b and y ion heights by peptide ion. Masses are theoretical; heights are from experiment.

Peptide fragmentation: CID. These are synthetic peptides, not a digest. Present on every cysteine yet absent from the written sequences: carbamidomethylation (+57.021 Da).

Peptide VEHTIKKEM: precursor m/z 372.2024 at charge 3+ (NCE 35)
150.058, 2.4 y(1)+; 183.592, 2.4 b(3)++; 229.118, 14.6 b(2)+
268.149, 3.7 y(4)++; 324.691, 2.4 y(5)++; 354.706, 14.6 b(6)++
366.177, 28.1 b(3)+; 407.196, 2.4 y(3)+; 418.753, 4.9 b(7)++
443.744, 95.1 y(7)++; 467.225, 1.2 b(4)+; 483.274, 17.1 b(8)++
508.266, 100.0 y(8)++; 535.291, 6.1 y(4)+; 648.375, 1.2 y(5)+
749.423, 2.4 y(6)+

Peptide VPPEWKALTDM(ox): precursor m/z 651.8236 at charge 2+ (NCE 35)
197.128, 3.0 b(2)+; 382.128, 3.0 y(3)+; 404.721, 1.0 b(7)++
423.224, 2.0 b(4)+; 495.212, 1.0 y(4)+; 505.237, 2.0 y(8)++
553.763, 25.0 y(9)++; 566.249, 2.0 y(5)+; 569.301, 8.0 b(10)++
602.289, 100.0 y(10)++; 609.303, 3.0 b(5)+; 694.344, 3.0 y(6)+
737.398, 2.0 b(6)+; 808.435, 1.0 b(7)+; 880.423, 4.0 y(7)+
921.519, 5.0 b(8)+; 1009.466, 2.0 y(8)+; 1022.567, 2.0 b(9)+
1106.519, 48.0 y(9)+; 1137.594, 3.0 b(10)+

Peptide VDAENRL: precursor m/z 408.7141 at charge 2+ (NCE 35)
132.102, 2.0 y(1)+; 215.103, 47.0 b(2)+; 286.140, 10.0 b(3)+
288.203, 2.0 y(2)+; 301.666, 5.0 y(5)++; 343.167, 8.0 b(6)++
359.180, 2.0 y(6)++; 402.246, 23.0 y(3)+; 415.182, 1.0 b(4)+
531.289, 19.0 y(4)+; 602.326, 100.0 y(5)+; 685.326, 5.0 b(6)+
717.353, 21.0 y(6)+

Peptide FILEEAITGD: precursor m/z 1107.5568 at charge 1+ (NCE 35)
374.244, 1.0 b(3)+; 476.235, 3.0 y(5)+; 503.286, 5.0 b(4)+
605.278, 4.0 y(6)+; 632.329, 12.0 b(5)+; 703.366, 62.0 b(6)+
734.320, 5.0 y(7)+; 816.450, 100.0 b(7)+; 847.404, 6.0 y(8)+
917.498, 83.0 b(8)+; 974.519, 41.0 b(9)+

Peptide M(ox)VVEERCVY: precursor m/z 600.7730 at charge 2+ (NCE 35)
182.081, 4.0 y(1)+; 247.111, 8.0 b(2)+; 281.150, 2.0 y(2)+
346.180, 14.0 b(3)+; 428.187, 1.0 y(6)++; 441.180, 3.0 y(3)+
460.702, 31.0 b(7)++; 475.222, 7.0 b(4)+; 510.236, 100.0 b(8)++
726.324, 8.0 y(5)+; 760.366, 4.0 b(6)+; 855.367, 22.0 y(6)+
920.396, 10.0 b(7)+; 954.435, 21.0 y(7)+; 1019.465, 14.0 b(8)+

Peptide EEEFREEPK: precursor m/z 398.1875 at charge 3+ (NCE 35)
244.166, 18.0 y(2)+; 251.629, 1.0 y(4)++; 329.680, 100.0 y(5)++
373.208, 4.0 y(3)+; 388.135, 1.0 b(3)+; 403.214, 97.0 y(6)++
467.735, 75.0 y(7)++; 475.199, 4.0 b(7)++; 502.251, 10.0 y(4)+
523.725, 1.0 b(8)++

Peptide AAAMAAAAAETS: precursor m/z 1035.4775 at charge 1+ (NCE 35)
416.196, 3.0 b(5)+; 487.233, 6.0 b(6)+; 549.251, 2.0 y(6)+
558.270, 17.0 b(7)+; 620.289, 2.0 y(7)+; 629.308, 33.0 b(8)+
700.345, 42.0 b(9)+; 822.366, 1.0 y(9)+; 829.387, 83.0 b(10)+
893.403, 1.0 y(10)+; 930.435, 100.0 b(11)+

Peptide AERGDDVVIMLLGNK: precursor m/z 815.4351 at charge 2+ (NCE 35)
261.156, 9.1 y(2)+; 318.177, 18.2 y(3)+; 357.188, 13.6 b(3)+
372.170, 4.5 b(7)++; 414.210, 4.5 b(4)+; 431.261, 31.8 y(4)+
444.273, 9.1 y(8)++; 478.246, 13.6 b(9)++; 529.237, 40.9 b(5)+
543.766, 13.6 b(10)++; 544.345, 31.8 y(5)+; 551.320, 4.5 y(10)++
600.308, 13.6 b(11)++; 608.834, 9.1 y(11)++; 637.345, 13.6 y(12)++
644.263, 100.0 b(6)+; 656.850, 9.1 b(12)++; 675.386, 45.5 y(6)+
685.361, 18.2 b(13)++; 715.395, 50.0 y(13)++; 742.382, 18.2 b(14)++
743.332, 31.8 b(7)+; 779.917, 22.7 y(14)++; 788.470, 77.3 y(7)+
842.400, 59.1 b(8)+; 887.538, 22.7 y(8)+; 955.484, 72.7 b(9)+
986.607, 77.3 y(9)+; 1086.525, 63.6 b(10)+; 1101.634, 31.8 y(10)+
1199.609, 68.2 b(11)+; 1273.682, 18.2 y(12)+; 1312.693, 63.6 b(12)+
1369.714, 27.3 b(13)+; 1483.757, 22.7 b(14)+

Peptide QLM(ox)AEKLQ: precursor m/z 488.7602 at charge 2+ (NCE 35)
147.076, 13.3 y(1)+; 242.150, 6.7 b(2)+; 260.160, 13.3 y(2)+
368.189, 33.3 y(6)++; 388.255, 100.0 y(3)+; 389.185, 20.0 b(3)+
517.298, 33.3 y(4)+; 588.335, 53.3 y(5)+; 589.265, 20.0 b(5)+
735.371, 26.7 y(6)+; 830.444, 6.7 b(7)+

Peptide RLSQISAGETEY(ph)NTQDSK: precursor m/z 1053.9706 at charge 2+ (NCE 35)
349.172, 23.0 y(3)+; 357.224, 6.0 b(3)+; 477.230, 19.0 y(4)+
485.283, 17.0 b(4)+; 522.278, 2.0 b(10)++; 578.278, 27.0 y(5)+
583.224, 3.0 y(9)++; 586.799, 10.0 b(11)++; 598.367, 48.0 b(5)+
647.745, 5.0 y(10)++; 676.256, 10.0 y(11)++; 685.399, 32.0 b(6)+
692.321, 32.0 y(6)+; 708.314, 2.0 b(12)++; 755.291, 2.0 y(13)++
756.436, 82.0 b(7)+; 765.335, 4.0 b(13)++; 811.833, 7.0 y(14)++
813.458, 24.0 b(8)+; 815.859, 6.0 b(14)++; 875.862, 15.0 y(15)++
879.888, 3.0 b(15)++; 919.378, 17.0 y(16)++; 935.351, 51.0 y(7)+
937.402, 48.0 b(16)++; 942.500, 87.0 b(9)+; 975.920, 12.0 y(17)++
980.918, 31.0 b(17)++; 1043.548, 24.0 b(10)+; 1165.441, 32.0 y(9)+
1172.591, 69.0 b(11)+; 1294.484, 3.0 y(10)+; 1351.505, 24.0 y(11)+
1415.620, 33.0 b(12)+; 1422.542, 41.0 y(12)+; 1509.574, 19.0 y(13)+
1529.663, 21.0 b(13)+; 1622.658, 16.0 y(14)+; 1630.711, 4.0 b(14)+
1758.769, 10.0 b(15)+; 1837.749, 28.0 y(16)+; 1873.796, 100.0 b(16)+
1960.828, 2.0 b(17)+

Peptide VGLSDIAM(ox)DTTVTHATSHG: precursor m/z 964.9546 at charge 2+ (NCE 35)
300.130, 9.4 y(3)+; 357.213, 3.1 b(4)+; 401.178, 3.1 y(4)+
455.723, 6.2 y(9)++; 472.215, 29.7 y(5)+; 506.246, 7.8 y(10)++
563.760, 3.1 y(11)++; 585.324, 14.1 b(6)+; 609.274, 25.0 y(6)+
637.278, 4.7 y(12)++; 656.361, 7.8 b(7)+; 710.322, 67.2 y(7)+
729.351, 18.8 b(14)++; 764.869, 10.9 b(15)++; 786.852, 31.2 y(15)++
803.397, 10.9 b(8)+; 809.390, 25.0 y(8)+; 815.393, 7.8 b(16)++
830.368, 35.9 y(16)++; 858.909, 17.2 b(17)++; 886.910, 18.8 y(17)++
910.438, 45.3 y(9)+; 915.420, 18.8 y(18)++; 918.424, 100.0 b(9)+
927.439, 79.7 b(18)++; 1011.485, 42.2 y(10)+; 1019.471, 9.4 b(10)+
1120.519, 3.1 b(11)+; 1126.512, 42.2 y(11)+; 1219.588, 17.2 b(12)+
1273.548, 39.1 y(12)+; 1344.585, 62.5 y(13)+; 1457.694, 23.4 b(14)+
1528.731, 12.5 b(15)+; 1572.696, 6.2 y(15)+; 1629.779, 9.4 b(16)+
1716.811, 3.1 b(17)+

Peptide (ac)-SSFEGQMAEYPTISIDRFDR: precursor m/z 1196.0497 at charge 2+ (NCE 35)
364.150, 4.0 b(3)+; 437.214, 5.0 y(3)+; 493.193, 11.0 b(4)+
550.214, 6.0 b(5)+; 593.315, 13.0 y(4)+; 610.325, 6.0 y(10)++
678.273, 6.0 b(6)+; 691.857, 44.0 y(11)++; 756.378, 5.0 y(12)++
791.897, 14.0 y(13)++; 809.313, 32.0 b(7)+; 857.417, 7.0 y(14)++
880.351, 12.0 b(8)+; 908.458, 2.0 y(7)+; 921.446, 2.0 y(15)++
949.957, 100.0 y(16)++; 1009.393, 6.0 b(9)+; 1014.478, 3.0 y(17)++
1021.543, 2.0 y(8)+; 1088.012, 4.0 y(18)++; 1122.590, 3.0 y(9)+
1131.528, 9.0 y(19)++; 1172.456, 8.0 b(10)+; 1219.643, 2.0 y(10)+
1382.706, 6.0 y(11)+; 1954.885, 2.0 b(17)+

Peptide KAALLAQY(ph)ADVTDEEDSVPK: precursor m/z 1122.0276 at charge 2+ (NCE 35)
343.234, 3.0 y(3)+; 384.261, 8.0 b(4)+; 430.266, 21.0 y(4)+
497.345, 30.0 b(5)+; 545.293, 7.0 y(5)+; 563.271, 1.0 b(10)++
568.382, 27.0 b(6)+; 612.805, 6.0 b(11)++; 617.278, 2.0 y(11)++
663.329, 1.0 b(12)++; 674.336, 10.0 y(6)+; 696.440, 15.0 b(7)+
720.842, 5.0 b(13)++; 785.363, 18.0 b(14)++; 803.378, 50.0 y(7)+
838.340, 3.0 y(14)++; 849.885, 2.0 b(15)++; 873.859, 7.0 y(15)++
907.398, 2.0 b(16)++; 918.405, 33.0 y(8)+; 930.401, 5.0 y(16)++
939.470, 24.0 b(8)+; 950.914, 5.0 b(17)++; 986.943, 2.0 y(17)++
1000.448, 5.0 b(18)++; 1010.507, 41.0 b(9)+; 1019.453, 100.0 y(9)+
1022.462, 14.0 y(18)++; 1048.975, 13.0 b(19)++; 1057.980, 6.0 y(19)++
1125.534, 3.0 b(10)+; 1224.602, 90.0 b(11)+; 1233.548, 41.0 y(11)+
1304.585, 44.0 y(12)+; 1325.650, 20.0 b(12)+; 1440.677, 62.0 b(13)+
1547.615, 32.0 y(13)+; 1569.720, 12.0 b(14)+; 1675.673, 4.0 y(14)+
1698.762, 10.0 b(15)+; 1746.711, 44.0 y(15)+; 1813.789, 23.0 b(16)+
1859.795, 21.0 y(16)+; 1900.821, 2.0 b(17)+; 1972.879, 9.0 y(17)+